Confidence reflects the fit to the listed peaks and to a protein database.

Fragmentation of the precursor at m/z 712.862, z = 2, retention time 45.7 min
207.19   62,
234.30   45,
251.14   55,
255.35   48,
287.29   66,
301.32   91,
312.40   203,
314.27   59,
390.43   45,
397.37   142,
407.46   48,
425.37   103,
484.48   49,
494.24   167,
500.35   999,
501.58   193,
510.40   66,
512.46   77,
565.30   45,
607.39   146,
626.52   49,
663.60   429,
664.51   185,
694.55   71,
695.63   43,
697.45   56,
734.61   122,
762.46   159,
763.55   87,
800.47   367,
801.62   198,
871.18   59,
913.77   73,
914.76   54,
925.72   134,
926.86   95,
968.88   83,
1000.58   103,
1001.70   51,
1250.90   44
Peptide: (-17.03)-QEALSLHYPIDR, probability 99%
Molecular formula: C64H97N17O20
Theoretical neutral mass: 1423.7096 Da
Cleavages seen: 7 of 11
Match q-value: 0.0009
Organism: Mus musculus
Neutral mass: 1423.709 Da
Stretches of unproven order: Q1-A3, P9-D11
Peak annotations: 500.35 y4 | 663.60 y5 | 800.47 y6 | 312.40 b3 | 801.62 y6 iso1 | 664.51 y5 iso1 | 494.24 b5-H2O | 762.46 b7 | 607.39 b6-H2O | 397.37 a4 | 925.72 b8 | 734.61 a7 | 1000.58 y8 | 425.37 b4 | 926.86 b8 iso1 | 763.55 b7 iso1 | 512.46 b5 | 913.77 y7 | 914.76 y7 iso1 | 1001.70 y8 iso1 | 484.48 a5 | 407.46 b4-H2O | 1250.90 b11

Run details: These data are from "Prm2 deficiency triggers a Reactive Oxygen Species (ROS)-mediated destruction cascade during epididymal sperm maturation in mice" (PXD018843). Sample source (organism): Mus musculus. Digestion was done with trypsin. Instrument: LTQ Orbitrap Elite (fragmentation by CID). Fragment masses are of low resolution, good to about 0.5 m/z.